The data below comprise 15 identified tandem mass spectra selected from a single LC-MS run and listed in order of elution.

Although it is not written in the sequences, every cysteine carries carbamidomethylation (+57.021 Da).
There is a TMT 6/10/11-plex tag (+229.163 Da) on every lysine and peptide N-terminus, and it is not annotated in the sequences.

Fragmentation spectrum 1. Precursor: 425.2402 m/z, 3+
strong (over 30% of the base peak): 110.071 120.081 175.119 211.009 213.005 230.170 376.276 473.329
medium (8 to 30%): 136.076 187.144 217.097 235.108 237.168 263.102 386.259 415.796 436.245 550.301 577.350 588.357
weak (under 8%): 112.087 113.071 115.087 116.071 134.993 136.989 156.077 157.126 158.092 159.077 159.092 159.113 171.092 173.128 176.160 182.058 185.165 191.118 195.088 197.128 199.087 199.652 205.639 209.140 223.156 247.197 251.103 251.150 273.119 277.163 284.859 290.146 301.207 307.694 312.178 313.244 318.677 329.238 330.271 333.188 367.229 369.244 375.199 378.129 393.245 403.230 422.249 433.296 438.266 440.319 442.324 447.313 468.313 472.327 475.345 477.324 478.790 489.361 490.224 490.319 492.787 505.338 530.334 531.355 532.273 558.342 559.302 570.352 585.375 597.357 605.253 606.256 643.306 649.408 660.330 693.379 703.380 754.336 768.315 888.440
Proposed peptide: RVEQELDR 0.90
Elemental formula: C50[13C]4H93N16[15N]O18
Precursor neutral mass: 1272.699 Da
Peaks accounted for:
mz,ion
175.119,y1
230.170,intact tag
436.245,b5^2
550.301,b7^2
158.092,y1-17
112.087,immonium R-17
403.230,y3
307.694,b3^2
532.273,y4
468.313,b2-17
597.357,b3-17
643.306,y5-17
660.330,y5
492.787,b6^2
273.119,y2-17
888.440,y7
290.146,y2

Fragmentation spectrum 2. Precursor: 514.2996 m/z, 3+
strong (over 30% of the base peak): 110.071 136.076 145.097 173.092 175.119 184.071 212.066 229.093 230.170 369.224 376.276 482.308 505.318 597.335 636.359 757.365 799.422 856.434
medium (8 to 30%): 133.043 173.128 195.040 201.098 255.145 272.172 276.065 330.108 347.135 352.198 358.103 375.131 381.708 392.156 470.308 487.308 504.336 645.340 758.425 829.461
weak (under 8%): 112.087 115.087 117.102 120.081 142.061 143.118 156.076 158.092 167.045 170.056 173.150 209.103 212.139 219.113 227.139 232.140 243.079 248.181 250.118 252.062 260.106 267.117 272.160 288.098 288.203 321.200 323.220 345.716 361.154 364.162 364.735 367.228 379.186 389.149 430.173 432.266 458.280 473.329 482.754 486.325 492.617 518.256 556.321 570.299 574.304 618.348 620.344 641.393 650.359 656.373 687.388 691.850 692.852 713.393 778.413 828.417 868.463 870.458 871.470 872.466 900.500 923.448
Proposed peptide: AQSELAAHQK 0.90
Elemental formula: C61[13C]8H115N17[15N]2O20
Precursor neutral mass: 1539.877 Da
Peaks accounted for:
mz,ion
376.276,y1
110.071,immonium H
230.170,intact tag
487.308,y2-17
645.340,b4
504.336,y2
829.461,b6
758.425,b5
321.200,y3^2
900.500,b7
641.393,y3
486.325,y2-18
574.304,b9-18^2

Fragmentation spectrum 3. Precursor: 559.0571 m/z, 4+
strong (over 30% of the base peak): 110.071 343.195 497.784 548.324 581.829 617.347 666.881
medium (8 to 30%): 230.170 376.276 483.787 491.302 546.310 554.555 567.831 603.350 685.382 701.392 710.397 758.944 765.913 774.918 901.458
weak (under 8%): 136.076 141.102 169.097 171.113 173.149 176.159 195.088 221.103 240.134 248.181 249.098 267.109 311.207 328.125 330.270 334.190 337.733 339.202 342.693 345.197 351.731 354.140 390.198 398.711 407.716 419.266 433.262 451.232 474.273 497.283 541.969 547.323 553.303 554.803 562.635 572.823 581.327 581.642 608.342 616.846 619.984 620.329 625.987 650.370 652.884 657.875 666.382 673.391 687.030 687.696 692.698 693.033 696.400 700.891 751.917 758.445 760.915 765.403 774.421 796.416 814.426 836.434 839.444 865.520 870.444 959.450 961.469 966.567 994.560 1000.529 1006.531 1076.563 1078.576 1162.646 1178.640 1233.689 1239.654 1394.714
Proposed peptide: DKYEPAAVSEHGDK 0.99
Elemental formula: C90[13C]12H160N21[15N]3O31
Precursor neutral mass: 2232.199 Da
Peaks accounted for:
mz,ion
617.347,b7^2
110.071,immonium H
548.324,y3
581.829,b6^2
343.195,y4^2
497.784,b4^2
666.881,b8^2
376.276,y1
701.392,b9-18^2
710.397,b9^2
685.382,y4
230.170,intact tag
491.302,y2
774.918,b10^2
901.458,y6
765.913,b10-18^2
546.310,b5^2
554.555,precursor-18^4
433.262,b3^2
994.560,b4
240.134,int(PAA)
398.711,y5-18^2
345.197,b1
814.426,y5
620.329,y10^2
562.635,b11^3
619.984,b13^3
169.097,int(PA)
451.232,y6^2
554.803,precursor-17^4
1233.689,b7
249.098,int(EH-18)
195.088,int(HG)
351.731,b2^2
136.076,immonium Y
608.342,b7-18^2
267.109,int(EH)
1162.646,b6
966.567,a4
581.642,b12^3
407.716,y5^2
650.370,int(KYE)
865.520,b3
796.416,y5-18
339.202,int(PAAV)
334.190,y4-18^2
572.823,b6-18^2
1000.529,y7
171.113,int(AV)
354.140,int(SEH)
474.273,y2-17
657.875,b8-18^2
1239.654,y10
141.102,int(PA-28)

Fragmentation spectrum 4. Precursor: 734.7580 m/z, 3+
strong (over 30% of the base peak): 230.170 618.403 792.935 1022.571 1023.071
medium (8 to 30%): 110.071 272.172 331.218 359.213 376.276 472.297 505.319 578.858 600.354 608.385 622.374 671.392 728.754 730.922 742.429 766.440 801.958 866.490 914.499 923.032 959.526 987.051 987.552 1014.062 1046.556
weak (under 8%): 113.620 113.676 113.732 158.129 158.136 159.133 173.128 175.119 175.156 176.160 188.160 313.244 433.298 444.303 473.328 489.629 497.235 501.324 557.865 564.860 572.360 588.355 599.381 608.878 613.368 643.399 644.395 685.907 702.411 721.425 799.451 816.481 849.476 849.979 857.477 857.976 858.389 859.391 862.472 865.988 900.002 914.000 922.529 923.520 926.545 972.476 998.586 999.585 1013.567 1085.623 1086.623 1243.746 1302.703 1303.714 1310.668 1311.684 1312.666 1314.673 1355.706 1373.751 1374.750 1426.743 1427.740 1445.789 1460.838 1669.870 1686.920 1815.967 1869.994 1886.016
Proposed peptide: ELQAAGKSPEDLEK 0.99
Elemental formula: C88[13C]12H167N20[15N]3O31
Precursor neutral mass: 2201.252 Da
Peaks accounted for:
mz,ion
230.170,intact tag
792.935,b11^2
618.403,y3
959.526,y6
359.213,b1
376.276,y1
600.354,b3
578.858,b7^2
622.374,b8^2
1046.556,y7
671.392,b4
923.032,y13^2 13C
472.297,b2
766.440,y10^2
742.429,b5
801.958,y11^2
331.218,a1
730.922,y9^2
866.490,y12^2 13C
914.499,b13^2 13C
728.754,precursor-18^3
505.319,y2
922.529,y13^2
865.988,y12^2
914.000,b13^2
444.303,a2
849.979,b12^2 13C
572.360,a3
799.451,b6
857.976,y12-17^2 13C
849.476,b12^2
613.368,b8-18^2
857.477,y12-17^2
1460.838,y9
1243.746,b8
702.411,y8^2
862.472,y5
643.399,a4

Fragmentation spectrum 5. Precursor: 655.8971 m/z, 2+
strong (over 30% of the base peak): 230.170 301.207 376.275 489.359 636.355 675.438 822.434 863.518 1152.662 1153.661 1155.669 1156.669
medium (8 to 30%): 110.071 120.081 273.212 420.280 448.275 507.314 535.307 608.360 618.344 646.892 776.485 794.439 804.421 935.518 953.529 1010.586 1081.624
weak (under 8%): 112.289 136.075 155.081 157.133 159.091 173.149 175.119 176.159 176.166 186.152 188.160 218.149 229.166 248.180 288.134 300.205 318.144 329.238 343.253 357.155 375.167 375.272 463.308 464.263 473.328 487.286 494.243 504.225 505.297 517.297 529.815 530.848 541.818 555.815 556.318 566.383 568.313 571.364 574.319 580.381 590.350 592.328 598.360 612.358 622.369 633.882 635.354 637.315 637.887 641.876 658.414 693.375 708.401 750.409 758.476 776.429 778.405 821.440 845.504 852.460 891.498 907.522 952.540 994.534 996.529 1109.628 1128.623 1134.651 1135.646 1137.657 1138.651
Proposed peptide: AFSTWLK 0.99
Elemental formula: C58[13C]8H101N11[15N]2O14
Precursor neutral mass: 1309.780 Da
Peaks accounted for:
mz,ion
230.170,intact tag
376.275,y1
301.207,b1
489.359,y2
636.355,b4
822.434,b5
675.438,y3
863.518,y5
1010.586,y6
448.275,b2
535.307,b3
935.518,b6
273.212,a1
794.439,a5
776.485,y4
618.344,b4-18
420.280,a2
120.081,immonium F
646.892,precursor-18^2
608.360,a4
804.421,b5-18
507.314,a3
159.091,immonium W
907.522,a6
517.297,b3-18
357.155,int(STW-18)
845.504,y5-18
758.476,y4-18
375.167,int(STW)
288.134,int(TW)
658.414,y3-17

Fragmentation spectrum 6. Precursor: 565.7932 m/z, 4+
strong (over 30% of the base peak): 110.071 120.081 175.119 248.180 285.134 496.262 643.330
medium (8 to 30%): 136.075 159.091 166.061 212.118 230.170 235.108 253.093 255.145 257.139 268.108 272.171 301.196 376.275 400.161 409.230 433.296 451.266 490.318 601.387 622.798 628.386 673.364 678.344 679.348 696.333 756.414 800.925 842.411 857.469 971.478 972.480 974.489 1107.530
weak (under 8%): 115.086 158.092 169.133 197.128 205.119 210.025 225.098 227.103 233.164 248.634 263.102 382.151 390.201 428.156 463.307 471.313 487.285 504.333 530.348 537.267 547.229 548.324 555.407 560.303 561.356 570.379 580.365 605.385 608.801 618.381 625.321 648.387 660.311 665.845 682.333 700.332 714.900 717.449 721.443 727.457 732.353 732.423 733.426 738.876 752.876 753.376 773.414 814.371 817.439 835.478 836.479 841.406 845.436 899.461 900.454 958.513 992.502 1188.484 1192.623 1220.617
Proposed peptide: FHDFLGDSWGILFSHPR 0.90
Elemental formula: C105[13C]4H151N26[15N]O26
Precursor neutral mass: 2259.144 Da
Peaks accounted for:
mz,ion
120.081,immonium F
110.071,immonium H
643.330,y5
496.262,y4
175.119,y1
272.171,y2
230.170,intact tag
756.414,y6
400.161,int(HDF)
409.230,y3
696.333,b10^2
159.091,immonium W
255.145,y2-17
205.119,y3^2
158.092,y1-17
625.321,y5-18
753.376,b11^2 13C
752.876,b11^2
248.634,y4^2

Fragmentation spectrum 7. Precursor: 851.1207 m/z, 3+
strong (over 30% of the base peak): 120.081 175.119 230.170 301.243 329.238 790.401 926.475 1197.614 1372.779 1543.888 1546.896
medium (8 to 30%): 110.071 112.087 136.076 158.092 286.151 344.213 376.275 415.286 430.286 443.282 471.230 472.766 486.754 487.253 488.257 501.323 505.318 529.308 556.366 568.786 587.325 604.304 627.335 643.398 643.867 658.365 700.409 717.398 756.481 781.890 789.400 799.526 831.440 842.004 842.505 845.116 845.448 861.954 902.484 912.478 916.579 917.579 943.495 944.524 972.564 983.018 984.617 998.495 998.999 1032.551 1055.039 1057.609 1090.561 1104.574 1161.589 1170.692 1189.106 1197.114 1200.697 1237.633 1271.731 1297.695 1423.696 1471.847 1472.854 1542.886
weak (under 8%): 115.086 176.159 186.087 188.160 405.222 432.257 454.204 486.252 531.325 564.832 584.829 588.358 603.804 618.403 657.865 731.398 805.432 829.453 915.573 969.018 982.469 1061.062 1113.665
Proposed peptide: NVLSLTDRGEFFNELVGQQR 0.99
Elemental formula: C109[13C]4H180N31[15N]O35
Precursor neutral mass: 2550.340 Da
Peaks accounted for:
mz,ion
230.170,intact tag
175.119,y1
926.475,b14^2
790.401,y13^2
120.081,immonium F
344.213,b1
845.448,precursor-17^3
443.282,b2
488.257,y4
556.366,b3
700.409,y6
983.018,b15^2
643.398,b4
1423.696,y12
1237.633,y10
1090.561,y9
1055.039,y18^2
943.495,y8
972.564,b7
756.481,b5
415.286,a2
861.954,b13^2
158.092,y1-17
286.151,y2-17
587.325,y5
998.999,y17^2 13C
1297.695,b10-17
112.087,immonium R-17
1104.574,y19^2
658.365,b10^2 13C
845.116,precursor-18^3
781.890,y13-17^2
1032.551,b16^2
998.495,y17^2
471.230,y4-17
564.832,b8^2
657.865,b10^2
829.453,y7
731.398,b11^2
584.829,b9-17^2
1061.062,b17^2
Apparently also in the isolation window: VTASENLLLVVASR [z=2] - b2 430.286, y4 432.257, b3 501.323, y5 531.325, b4 588.358, b5 717.398, b6 831.440, b7 944.524, y9 984.617, b8 1057.609, y10 1113.665, b9 1170.692, y11 1200.697, y12 1271.731, y13 1372.779

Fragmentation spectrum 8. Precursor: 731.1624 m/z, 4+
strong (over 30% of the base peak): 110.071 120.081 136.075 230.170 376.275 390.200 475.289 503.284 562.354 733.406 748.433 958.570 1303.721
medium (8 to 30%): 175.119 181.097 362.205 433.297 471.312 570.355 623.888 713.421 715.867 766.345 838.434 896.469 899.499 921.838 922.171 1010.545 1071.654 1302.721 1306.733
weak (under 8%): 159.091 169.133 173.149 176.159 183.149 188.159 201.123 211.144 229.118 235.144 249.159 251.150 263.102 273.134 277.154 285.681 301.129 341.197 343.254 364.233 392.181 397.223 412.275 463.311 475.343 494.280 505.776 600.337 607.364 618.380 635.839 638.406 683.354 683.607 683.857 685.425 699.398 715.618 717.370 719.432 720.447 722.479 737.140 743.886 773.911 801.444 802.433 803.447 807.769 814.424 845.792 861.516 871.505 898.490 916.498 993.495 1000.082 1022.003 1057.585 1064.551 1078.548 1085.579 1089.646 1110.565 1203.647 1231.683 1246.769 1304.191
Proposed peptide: YEEDKFYLEPYLKEVIR 0.90
Elemental formula: C130[13C]12H216N25[15N]3O37
Precursor neutral mass: 2920.620 Da
Peaks accounted for:
mz,ion
136.075,immonium Y
230.170,intact tag
120.081,immonium F
623.888,y8^2
175.119,y1
838.434,b9^2
766.345,b4
635.839,b6^2
719.432,y13^3
717.370,b7^2
1246.769,y8
773.911,b8^2
845.792,b14^3
494.280,a2
Apparently also in the isolation window: CIPIWWK [z=2] - y1 376.275, b2 503.284, y2 562.354, b3 600.337, b4 713.421, y3 748.433, y4 861.516, b5 899.499, y5 958.570, y6 1071.654, b6 1085.579

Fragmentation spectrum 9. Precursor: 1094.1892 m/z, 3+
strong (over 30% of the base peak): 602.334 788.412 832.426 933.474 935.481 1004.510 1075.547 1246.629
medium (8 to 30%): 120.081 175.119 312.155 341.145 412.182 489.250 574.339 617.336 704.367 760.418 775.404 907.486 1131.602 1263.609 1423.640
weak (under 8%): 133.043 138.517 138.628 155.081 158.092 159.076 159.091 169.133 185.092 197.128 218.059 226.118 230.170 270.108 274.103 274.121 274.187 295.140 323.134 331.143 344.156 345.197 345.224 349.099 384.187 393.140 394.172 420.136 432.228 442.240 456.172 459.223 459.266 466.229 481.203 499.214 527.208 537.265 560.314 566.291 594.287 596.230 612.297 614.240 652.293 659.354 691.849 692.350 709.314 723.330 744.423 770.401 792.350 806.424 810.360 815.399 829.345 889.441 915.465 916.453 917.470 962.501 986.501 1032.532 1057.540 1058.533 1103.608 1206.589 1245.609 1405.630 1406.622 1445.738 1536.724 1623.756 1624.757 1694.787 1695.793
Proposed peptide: DSGLWFPVDPGADASLCGMAATGASGTNAVR 0.99
Elemental formula: C137[13C]4H219N38[15N]O47S2
Precursor neutral mass: 3279.546 Da
Peaks accounted for:
mz,ion
935.481,b6
788.412,b5
602.334,b4
1246.629,b9
832.426,y9
933.474,y10
1075.547,y12
1004.510,y11
341.145,int(DPGA)
1263.609,y14
175.119,y1
1423.640,y15
760.418,a5
312.155,int(PVD)
907.486,a6
1131.602,b8
704.367,y7
574.339,a4
489.250,b3
120.081,immonium F
617.336,y6
412.182,int(PGADA)
775.404,y8
226.118,int(PGA)
1206.589,y13
349.099,int(CGM)
1032.532,b7
499.214,int(PGADAS)
1536.724,y16
155.081,int(PG)
345.197,b1
1624.757,y17 13C
169.133,int(PV-28)
230.170,intact tag
270.108,int(DPG)
218.059,int(CG)
459.266,y4
1623.756,y17
1103.608,a8
159.091,immonium W
345.224,y3
274.187,y2
459.223,int(FPVD)
432.228,b2
331.143,int(LCG)
560.314,y5
986.501,y11-18
133.043,immonium C(cam)
537.265,int(PVDPGA)
1245.609,y14-18
915.465,y10-18
1695.793,y18 13C
916.453,y10-17
442.240,y4-17
158.092,y1-17
1406.622,y15-17
917.470,b6-18
466.229,int(PVDPG)
1057.540,y12-18
197.128,int(PV)
1694.787,y18
815.399,y9-17
1405.630,y15-18
420.136,int(CGMA)
770.401,b5-18
344.156,int(GTNA)
274.121,int(LC)
274.103,int(DAS)
159.076,int(AS)

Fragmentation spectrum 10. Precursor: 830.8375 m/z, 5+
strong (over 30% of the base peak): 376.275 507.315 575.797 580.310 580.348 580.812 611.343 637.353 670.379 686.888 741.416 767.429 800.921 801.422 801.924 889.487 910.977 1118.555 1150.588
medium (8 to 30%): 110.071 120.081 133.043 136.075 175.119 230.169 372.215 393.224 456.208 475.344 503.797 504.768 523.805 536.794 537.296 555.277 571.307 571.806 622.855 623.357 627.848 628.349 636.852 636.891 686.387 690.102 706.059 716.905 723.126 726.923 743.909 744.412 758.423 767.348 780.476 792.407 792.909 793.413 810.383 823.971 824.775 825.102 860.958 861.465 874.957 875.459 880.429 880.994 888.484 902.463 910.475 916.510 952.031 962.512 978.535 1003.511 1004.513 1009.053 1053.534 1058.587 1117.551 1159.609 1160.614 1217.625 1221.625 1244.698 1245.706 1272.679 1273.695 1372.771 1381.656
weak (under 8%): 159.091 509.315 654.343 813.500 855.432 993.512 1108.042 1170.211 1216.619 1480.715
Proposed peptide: KCLGELICTLNAANVPAGTEVVCAPPTAYIDFAR 0.99
Elemental formula: C177[13C]8H299N45[15N]2O54S3
Precursor neutral mass: 4149.151 Da
Peaks accounted for:
mz,ion
1150.588,y10
575.797,y10^2
580.348,b6^2
767.429,b9^2
636.891,b7^2
120.081,immonium F
136.075,immonium Y
716.905,b8^2
758.423,b9-18^2
230.169,intact tag
1053.534,y9
555.277,int(PAGTEV)
880.994,b11^2
823.971,b10^2
456.208,int(PAGTE)
393.224,y3
1009.053,b14^2
1381.656,y12
1221.625,y11
523.805,b5^2
916.510,b12^2
952.031,b13^2
133.043,immonium C(cam)
1058.587,b15^2
175.119,y1
855.432,y7
1480.715,y13
Apparently also in the isolation window: RLEDLSESIVNDFAYMK [z=3] - y1 376.275, y2 507.315, y3 670.379, y4 741.416, y5 888.484, y6 1003.511, y7 1117.551, b8 1159.609, y8 1216.619

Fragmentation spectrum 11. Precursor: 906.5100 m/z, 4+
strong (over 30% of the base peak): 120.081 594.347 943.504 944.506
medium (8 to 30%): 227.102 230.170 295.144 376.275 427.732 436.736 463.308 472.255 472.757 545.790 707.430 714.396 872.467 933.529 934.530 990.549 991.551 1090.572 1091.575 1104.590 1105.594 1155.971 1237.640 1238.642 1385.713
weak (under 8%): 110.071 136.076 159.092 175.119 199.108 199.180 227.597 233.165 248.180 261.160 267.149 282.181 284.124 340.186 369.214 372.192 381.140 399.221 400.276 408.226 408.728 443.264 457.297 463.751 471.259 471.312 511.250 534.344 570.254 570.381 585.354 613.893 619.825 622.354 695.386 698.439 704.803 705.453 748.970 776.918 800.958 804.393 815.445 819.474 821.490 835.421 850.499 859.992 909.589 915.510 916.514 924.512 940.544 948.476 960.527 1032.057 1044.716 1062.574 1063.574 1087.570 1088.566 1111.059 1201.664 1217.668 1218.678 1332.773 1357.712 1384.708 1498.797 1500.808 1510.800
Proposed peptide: TTEQDLKDYFSTFGEVLMVQVKK 0.90
Elemental formula: C154[13C]16H272N32[15N]4O47S
Precursor neutral mass: 3622.011 Da
Peaks accounted for:
mz,ion
120.081,immonium F
230.170,intact tag
376.275,y1
399.221,int(GEVL)
136.076,immonium Y
695.386,b8^2
940.544,y18^3
804.393,b5
1111.059,b15^2
776.918,b9^2
Apparently also in the isolation window: AVANETGAFFFLINGPEIMSK [z=3] - b2 400.276, y2 463.308, b3 471.312, b4 585.354, y3 594.347, y4 707.430, b5 714.396, b6 815.445, b7 872.467, y6 933.529, b8 943.504, y7 990.549, b9 1090.572, y8 1104.590, b10 1237.640, b11 1384.708

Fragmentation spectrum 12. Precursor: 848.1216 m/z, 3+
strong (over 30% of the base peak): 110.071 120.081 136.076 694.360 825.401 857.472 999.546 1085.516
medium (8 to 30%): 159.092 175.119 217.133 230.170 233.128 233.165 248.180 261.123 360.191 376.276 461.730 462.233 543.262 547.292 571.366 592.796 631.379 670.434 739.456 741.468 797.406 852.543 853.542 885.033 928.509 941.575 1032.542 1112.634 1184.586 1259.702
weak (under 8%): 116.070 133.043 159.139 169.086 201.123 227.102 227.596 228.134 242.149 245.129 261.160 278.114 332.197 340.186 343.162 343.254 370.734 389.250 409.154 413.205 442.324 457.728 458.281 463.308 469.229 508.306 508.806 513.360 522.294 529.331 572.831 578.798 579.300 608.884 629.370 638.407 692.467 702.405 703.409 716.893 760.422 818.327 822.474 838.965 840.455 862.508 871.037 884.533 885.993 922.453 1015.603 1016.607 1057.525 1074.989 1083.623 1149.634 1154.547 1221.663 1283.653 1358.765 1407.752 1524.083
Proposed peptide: TSEFMPYVVFIAAPELETLR 0.99
Elemental formula: C116[13C]4H185N24[15N]O33S
Precursor neutral mass: 2541.343 Da
Peaks accounted for:
mz,ion
825.401,b5
857.472,y7
120.081,immonium F
999.546,y9
1085.516,b7
694.360,b4
136.076,immonium Y
230.170,intact tag
928.509,y8
175.119,y1
1259.702,y11
261.123,int(PY)
233.128,int(PY-28)
1184.586,b8
360.191,int(PYV)
1112.634,y10
547.292,b3
631.379,y5
797.406,a5
233.165,int(FI-28)
332.197,int(FIA)
227.102,int(PE)
1283.653,b9
389.250,y3
1057.525,a7
1358.765,y12
760.422,y6
340.186,int(PEL)
469.229,int(PELE)
261.160,int(FI)
922.453,b6

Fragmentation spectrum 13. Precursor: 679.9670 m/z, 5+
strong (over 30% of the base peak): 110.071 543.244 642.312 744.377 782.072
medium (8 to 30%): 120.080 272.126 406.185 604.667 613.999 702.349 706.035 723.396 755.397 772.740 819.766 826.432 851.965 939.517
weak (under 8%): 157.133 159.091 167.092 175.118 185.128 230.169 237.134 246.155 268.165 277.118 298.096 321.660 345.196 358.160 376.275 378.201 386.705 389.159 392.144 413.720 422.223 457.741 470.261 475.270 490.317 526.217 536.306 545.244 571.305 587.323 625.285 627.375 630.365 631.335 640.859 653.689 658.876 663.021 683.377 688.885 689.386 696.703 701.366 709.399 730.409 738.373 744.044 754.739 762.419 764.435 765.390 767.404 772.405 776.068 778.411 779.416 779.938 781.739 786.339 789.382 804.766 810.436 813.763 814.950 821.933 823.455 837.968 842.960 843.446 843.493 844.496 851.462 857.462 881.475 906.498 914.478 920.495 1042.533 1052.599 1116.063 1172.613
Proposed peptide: DIEDSIKGELSGHFEDLLLAIVHCAR 0.99
Elemental formula: C144[13C]8H245N37[15N]2O46S
Precursor neutral mass: 3394.799 Da
Peaks accounted for:
mz,ion
744.377,b16^3
782.072,b17^3
543.244,y4
110.071,immonium H
642.312,y5
851.965,b12^2
826.432,y7
755.397,y6
272.126,y4^2
819.766,b18^3
406.185,y3
120.080,immonium F
613.999,b13^3
723.396,b9^2
939.517,y8
706.035,b15^3
702.349,b4
920.495,b13^2
779.938,b10^2
823.455,b11^2
321.660,y5^2
663.021,b14^3
630.365,b7^2
738.373,y6-17
842.960,b12-18^2
175.118,y1
392.144,int(FED)
526.217,y4-17
857.462,b19^3
413.720,y7^2
230.169,intact tag
658.876,b8^2
1052.599,y9
378.201,y6^2
789.382,b5
1116.063,b16^2
843.446,b12-17^2
246.155,y2
389.159,y3-17
625.285,y5-17
470.261,y8^2
358.160,int(IED)
237.134,int(VH)
345.196,b1
157.133,int(LA-28)
298.096,int(HC)
185.128,int(LA)
640.859,y11^2
587.323,b3
277.118,int(FE)
1172.613,b17^2

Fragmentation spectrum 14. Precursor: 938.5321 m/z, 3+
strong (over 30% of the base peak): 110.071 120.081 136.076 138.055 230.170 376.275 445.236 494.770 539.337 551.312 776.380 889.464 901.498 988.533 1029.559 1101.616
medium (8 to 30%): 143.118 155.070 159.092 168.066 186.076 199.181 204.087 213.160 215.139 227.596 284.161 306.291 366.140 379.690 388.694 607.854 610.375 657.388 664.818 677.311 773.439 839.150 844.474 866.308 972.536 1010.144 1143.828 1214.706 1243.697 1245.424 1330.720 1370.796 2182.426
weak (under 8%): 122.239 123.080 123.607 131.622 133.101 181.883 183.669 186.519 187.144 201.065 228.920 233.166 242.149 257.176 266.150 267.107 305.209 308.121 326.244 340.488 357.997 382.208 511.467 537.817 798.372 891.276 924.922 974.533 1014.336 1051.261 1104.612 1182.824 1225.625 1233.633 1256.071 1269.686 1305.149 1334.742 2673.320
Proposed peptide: MDNSVLVLIVGLSTIGAGAYAYK 0.99
Elemental formula: C123[13C]8H215N27[15N]2O36S
Precursor neutral mass: 2812.574 Da
Peaks accounted for:
mz,ion
988.533,b7
889.464,b6
1101.616,b8
1029.559,y8
376.275,y1
136.076,immonium Y
230.170,intact tag
776.380,b5
539.337,y2
901.498,y6
972.536,y7
610.375,y3
1214.706,b9
773.439,y4
844.474,y5
677.311,b4
1243.697,y10
1370.796,b11
1330.720,y11
242.149,int(IGA)
326.244,int(LVL)

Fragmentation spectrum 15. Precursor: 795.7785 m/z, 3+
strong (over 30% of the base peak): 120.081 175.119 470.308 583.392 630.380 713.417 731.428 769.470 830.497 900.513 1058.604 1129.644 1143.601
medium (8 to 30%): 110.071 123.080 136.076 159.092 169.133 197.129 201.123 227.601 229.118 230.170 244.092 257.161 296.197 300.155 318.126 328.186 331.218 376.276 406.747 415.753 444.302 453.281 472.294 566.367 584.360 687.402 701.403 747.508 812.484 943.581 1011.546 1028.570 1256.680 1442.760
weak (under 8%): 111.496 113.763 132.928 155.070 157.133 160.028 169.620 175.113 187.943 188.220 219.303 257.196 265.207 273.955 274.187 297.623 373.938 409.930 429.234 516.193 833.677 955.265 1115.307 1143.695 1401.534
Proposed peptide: TLWTVLDAIDQMWLPVVR 0.99
Elemental formula: C109[13C]4H178N25[15N]O28S
Precursor neutral mass: 2384.314 Da
Peaks accounted for:
mz,ion
830.497,b5
731.428,b4
470.308,y4
769.470,y6
1058.604,b7
713.417,b4-18
630.380,b3
175.119,y1
1129.644,b8
583.392,y5
900.513,y7
1143.601,y9
230.170,intact tag
229.118,int(LD)
1028.570,y8
159.092,immonium W
943.581,b6
453.281,y4-17
444.302,b2
1011.546,y8-17
300.155,int(LDA)
328.186,int(VLD)
197.129,int(PV)
331.218,b1
244.092,int(DQ)
566.367,y5-17
812.484,b5-18
169.133,int(PV-28)
296.197,int(PVV)
1256.680,y10
257.161,y2-17
201.123,int(TV)
318.126,int(MW)
429.234,int(TVLD)
274.187,y2

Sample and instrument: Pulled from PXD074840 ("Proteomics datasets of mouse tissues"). Material from Mus musculus was analysed. Recorded for this sample: strain: C57BL/6N; sex: male and female mixed in TMT set. Digested with trypsin. Spectra were acquired by HCD fragmentation; the instrument was Orbitrap Exploris 240.